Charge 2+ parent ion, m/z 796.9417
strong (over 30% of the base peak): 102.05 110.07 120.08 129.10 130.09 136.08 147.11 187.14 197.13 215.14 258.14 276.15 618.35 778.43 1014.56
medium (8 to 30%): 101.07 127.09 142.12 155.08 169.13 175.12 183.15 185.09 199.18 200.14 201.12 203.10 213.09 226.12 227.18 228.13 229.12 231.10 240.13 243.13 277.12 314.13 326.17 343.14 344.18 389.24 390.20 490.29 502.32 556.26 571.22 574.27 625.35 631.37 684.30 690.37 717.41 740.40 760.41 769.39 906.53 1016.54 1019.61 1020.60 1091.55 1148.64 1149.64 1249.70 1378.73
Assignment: LTETELKFELLEK (99%)
Mods: none | Elemental formula: C73H121N15O24 | Explained intensity: 60% | Measured neutral mass: 1591.869 Da
Identified fragments: 102.05: immonium E, 120.08: immonium F, 129.10: y1-H2O, 130.09: y1-NH3, 147.11: y1, 187.14: a2, 197.13: b2-H2O, 199.18: internal LL-CO, 203.10: internal TE-CO, 213.09: internal TE-H2O, 215.14: b2, 227.18: internal LL, 231.10: internal TE, 243.13: internal EL, 258.14: y2-H2O, 276.15: y2, 277.12: internal FE, 326.17: b3-H2O, 344.18: b3, 389.24: y3, 390.20: internal FEL, 502.32: y4, 556.26: b5-H2O, 574.27: b5, 625.35: y10++, 740.40: y12++, 778.43: y6, 906.53: y7, 1019.61: y8, 1091.55: b9, 1249.70: y10

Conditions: The sample derives from Homo sapiens. Experimental condition: run type: fraction series; strain: MHCC97H; material: cells; health: hepatocellular carcinoma; method: Q Exactive, data-dependent LC-MS/MS. Peptides were fragmented with HCD.